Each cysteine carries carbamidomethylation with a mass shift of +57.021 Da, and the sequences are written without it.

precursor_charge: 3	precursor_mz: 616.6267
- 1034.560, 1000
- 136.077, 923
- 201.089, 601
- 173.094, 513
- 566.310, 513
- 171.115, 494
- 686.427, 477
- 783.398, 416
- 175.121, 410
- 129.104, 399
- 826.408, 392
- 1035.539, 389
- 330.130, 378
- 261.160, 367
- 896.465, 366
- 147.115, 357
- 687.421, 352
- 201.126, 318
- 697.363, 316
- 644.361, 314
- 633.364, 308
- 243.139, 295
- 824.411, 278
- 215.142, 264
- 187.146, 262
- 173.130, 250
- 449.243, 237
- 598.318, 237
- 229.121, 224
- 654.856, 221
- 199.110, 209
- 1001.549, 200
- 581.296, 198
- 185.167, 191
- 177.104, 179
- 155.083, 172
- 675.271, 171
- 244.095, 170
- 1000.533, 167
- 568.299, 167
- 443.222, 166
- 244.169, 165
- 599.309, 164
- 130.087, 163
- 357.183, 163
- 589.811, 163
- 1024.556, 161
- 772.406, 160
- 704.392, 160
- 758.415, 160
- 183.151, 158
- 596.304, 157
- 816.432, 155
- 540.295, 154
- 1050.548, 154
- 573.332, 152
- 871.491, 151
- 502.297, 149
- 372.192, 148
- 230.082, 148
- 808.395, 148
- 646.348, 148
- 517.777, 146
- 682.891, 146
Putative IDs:
* MEEGEVYAIETFGSTGK, highly likely
Elemental formula: C80H122N18O30S
Monoisotopic mass: 1846.8295 Da
Mass error: +15.6 ppm
Share of listed intensity explained: 19%
Cleavages seen: 6 of 16
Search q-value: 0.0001
Protein's organism: Homo sapiens
Measured neutral mass: 1846.858 Da
Order taken from the database: M1-V6, Y7-I9, G13-G16
Ion assignments:
- 1034.560, 1000 = ?
- 136.077, 923 = Y immonium
- 201.089, 601 = ?
- 173.094, 513 = ?
- 566.310, 513 = ?
- 171.115, 494 = ?
- 686.427, 477 = ?
- 783.398, 416 = ?
- 175.121, 410 = ?
- 129.104, 399 = y1-H2O
- 826.408, 392 = y8
- 1035.539, 389 = ?
- 330.130, 378 = ?
- 261.160, 367 = ?
- 896.465, 366 = ?
- 147.115, 357 = y1
- 687.421, 352 = ?
- 201.126, 318 = ?
- 697.363, 316 = y7
- 644.361, 314 = ?
- 633.364, 308 = ?
- 243.139, 295 = ?
- 824.411, 278 = ?
- 215.142, 264 = ?
- 187.146, 262 = ?
- 173.130, 250 = ?
- 449.243, 237 = y5
- 598.318, 237 = ?
- 229.121, 224 = ?
- 654.856, 221 = ?
- 199.110, 209 = ?
- 1001.549, 200 = ?
- 581.296, 198 = ?
- 185.167, 191 = ?
- 177.104, 179 = ?
- 155.083, 172 = ?
- 675.271, 171 = b6
- 244.095, 170 = ?
- 1000.533, 167 = ?
- 568.299, 167 = ?
- 443.222, 166 = ?
- 244.169, 165 = ?
- 599.309, 164 = ?
- 130.087, 163 = y1-NH3
- 357.183, 163 = ?
- 589.811, 163 = ?
- 1024.556, 161 = ?
- 772.406, 160 = ?
- 704.392, 160 = ?
- 758.415, 160 = ?
- 183.151, 158 = ?
- 596.304, 157 = y6
- 816.432, 155 = ?
- 540.295, 154 = ?
- 1050.548, 154 = ?
- 573.332, 152 = ?
- 871.491, 151 = ?
- 502.297, 149 = ?
- 372.192, 148 = ?
- 230.082, 148 = ?
- 808.395, 148 = y8-H2O
- 646.348, 148 = ?
- 517.777, 146 = ?
- 682.891, 146 = ?

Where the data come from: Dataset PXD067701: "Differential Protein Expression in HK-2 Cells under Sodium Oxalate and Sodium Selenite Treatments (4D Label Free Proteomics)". This one is from Homo sapiens. Sample details: strain: HK-2; material: cells; treatment: sodium oxalate. Digestion of the proteins employed trypsin. Setup: Q Exactive, HCD.